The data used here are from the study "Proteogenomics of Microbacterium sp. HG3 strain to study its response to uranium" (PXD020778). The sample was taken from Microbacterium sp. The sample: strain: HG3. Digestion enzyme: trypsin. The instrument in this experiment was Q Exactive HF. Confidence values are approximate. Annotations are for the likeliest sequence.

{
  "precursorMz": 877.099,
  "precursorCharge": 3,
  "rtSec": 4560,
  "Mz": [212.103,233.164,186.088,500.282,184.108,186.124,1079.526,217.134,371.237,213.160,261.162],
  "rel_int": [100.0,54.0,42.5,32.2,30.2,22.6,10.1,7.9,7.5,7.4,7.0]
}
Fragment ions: y3 +PVR at 371.237; y3²⁺ at 186.124; y4 +E at 500.282; y18²⁺ at 1079.526; b2 +FL at 261.162; a2 at 233.164; internal PN-CO at 184.108; internal GQ at 186.088; internal PN at 212.103
Best match: FLPNPFWNEELRGQTGQDEPVR (confidence 60%) or another sequence or form (confidence 40%)